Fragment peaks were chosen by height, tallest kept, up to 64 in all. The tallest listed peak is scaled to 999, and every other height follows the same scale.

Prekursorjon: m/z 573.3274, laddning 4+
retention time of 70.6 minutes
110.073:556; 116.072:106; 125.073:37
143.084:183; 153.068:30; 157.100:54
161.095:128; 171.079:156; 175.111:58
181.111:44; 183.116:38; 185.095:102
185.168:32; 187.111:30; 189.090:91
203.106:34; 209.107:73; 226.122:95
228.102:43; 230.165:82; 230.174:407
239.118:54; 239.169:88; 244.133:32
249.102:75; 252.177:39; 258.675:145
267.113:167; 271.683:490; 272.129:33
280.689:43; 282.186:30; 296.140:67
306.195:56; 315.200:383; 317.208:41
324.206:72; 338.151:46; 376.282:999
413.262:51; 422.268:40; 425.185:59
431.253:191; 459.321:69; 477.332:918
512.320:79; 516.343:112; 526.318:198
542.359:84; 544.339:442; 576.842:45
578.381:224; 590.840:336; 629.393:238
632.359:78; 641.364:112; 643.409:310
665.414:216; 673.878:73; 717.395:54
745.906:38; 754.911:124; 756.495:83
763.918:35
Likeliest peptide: (+229.16)-SGGIVISAHETTSGVSTTK(+229.16) (confident)
Modified residues: a TMT 6/10/11-plex tag on the N-terminus and a TMT 6/10/11-plex tag on K19; Elemental formula: C92[13C]8H170N24[15N]2O34; Theoretical neutral mass: 2289.2582 Da; Matched intensity: 75%; Bond coverage: 13 of 18; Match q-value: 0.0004; Taxon: Desulfitobacterium hafniense; Termini: one end was not made by the enzyme; Residues the ladder does not order: S7-H9, T12-G14
Fragment assignments:
110.073:556 = H immonium; 116.072:106 = ?; 125.073:37 = ?
143.084:183 = ?; 153.068:30 = ?; 157.100:54 = int(GV)
161.095:128 = int(TS-CO); 171.079:156 = int(TS-H2O); 175.111:58 = int(TT-CO)
181.111:44 = int(AH-CO); 183.116:38 = ?; 185.095:102 = int(TT-H2O)
185.168:32 = ?; 187.111:30 = int(VS); 189.090:91 = int(TS)
203.106:34 = int(TT); 209.107:73 = int(AH); 226.122:95 = int(SGV-H2O)
228.102:43 = ?; 230.165:82 = y2-H2O++; 230.174:407 = tag ion
239.118:54 = int(HE-CO); 239.169:88 = y2++; 244.133:32 = int(SGV)
249.102:75 = int(HE-H2O); 252.177:39 = ?; 258.675:145 = ?
267.113:167 = int(HE); 271.683:490 = ?; 272.129:33 = ?
280.689:43 = y3-H2O++; 282.186:30 = ?; 296.140:67 = int(SAH)
306.195:56 = ?; 315.200:383 = ?; 317.208:41 = b1
324.206:72 = y4-H2O++; 338.151:46 = int(AHE); 376.282:999 = y1
413.262:51 = ?; 422.268:40 = ?; 425.185:59 = int(SAHE)
431.253:191 = b3; 459.321:69 = y2-H2O; 477.332:918 = y2
512.320:79 = ?; 516.343:112 = a4; 526.318:198 = b9++
542.359:84 = ?; 544.339:442 = b4; 576.842:45 = ?
578.381:224 = y3; 590.840:336 = b10++; 629.393:238 = ?
632.359:78 = b11-H2O++; 641.364:112 = b11++; 643.409:310 = b5
665.414:216 = y4; 673.878:73 = ?; 717.395:54 = ?
745.906:38 = ?; 754.911:124 = b14-H2O++; 756.495:83 = b6
763.918:35 = b14++

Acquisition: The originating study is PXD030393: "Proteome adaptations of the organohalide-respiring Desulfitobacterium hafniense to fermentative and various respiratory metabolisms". Material from Desulfitobacterium hafniense DCB-2 was analysed. Experimental condition: strain: DCB-2; material: cells; extract: OFF-Gel peptide fraction; fraction: 09. Protease: trypsin. Mass spectrometer: Orbitrap Fusion Lumos. Fragmentation method: HCD.